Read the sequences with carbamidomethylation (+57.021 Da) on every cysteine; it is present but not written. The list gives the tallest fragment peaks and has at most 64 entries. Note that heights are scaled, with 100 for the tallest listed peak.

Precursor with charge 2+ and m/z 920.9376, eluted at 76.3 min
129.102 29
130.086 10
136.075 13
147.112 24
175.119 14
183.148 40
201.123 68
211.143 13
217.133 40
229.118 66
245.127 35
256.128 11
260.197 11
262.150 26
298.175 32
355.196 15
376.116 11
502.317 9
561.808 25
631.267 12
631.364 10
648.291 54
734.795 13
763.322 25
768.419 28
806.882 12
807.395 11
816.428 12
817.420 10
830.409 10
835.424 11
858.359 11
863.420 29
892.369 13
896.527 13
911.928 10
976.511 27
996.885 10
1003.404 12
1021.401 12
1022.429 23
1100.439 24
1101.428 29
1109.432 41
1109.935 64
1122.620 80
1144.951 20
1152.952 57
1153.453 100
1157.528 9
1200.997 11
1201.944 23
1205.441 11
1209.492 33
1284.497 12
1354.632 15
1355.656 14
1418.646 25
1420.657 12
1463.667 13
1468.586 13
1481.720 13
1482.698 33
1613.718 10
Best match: DLMEDDPEKHEELLK 99%
Mods: none | Formula: C78H125N19O30S | Theoretical neutral mass: 1839.8560 Da | Precursor error: +2.5 ppm | Share of listed intensity explained: 32% | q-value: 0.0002 | Source protein: 5-demethoxyubiquinone hydroxylase, mitochondrial (MEDL_43055, A0A8S3T9P7) | Location: 117-131 | Residues the ladder does not order: E4-D6, P7-E8
Peak labels: y9 1122.620, a2 201.123, b2 229.118, y1-H2O 129.102, y14²⁺ 863.420, y6 768.419, y9²⁺ 561.808, y1 147.112, int. PEK 355.196, y7 896.527, y12 1481.720, b12²⁺ 734.795, b12 1468.586, y13²⁺ 806.882, y2 260.197, int. MED 376.116, y1-NH3 130.086, y5 631.364, prec-H2O²⁺ 911.928, y4 502.317

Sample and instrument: The sample comes from Mytilus edulis. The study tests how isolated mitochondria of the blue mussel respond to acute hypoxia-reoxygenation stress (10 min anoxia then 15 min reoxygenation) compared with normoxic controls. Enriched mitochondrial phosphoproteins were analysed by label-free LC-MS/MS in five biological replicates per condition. Experimental condition: material: digestive gland mitochondria; extract: phosphoprotein enrichment; treatment: hypoxia-reoxygenation (10 min anoxia, 15 min reoxygenation). The protease here was trypsin. Instrument of acquisition: Q Exactive.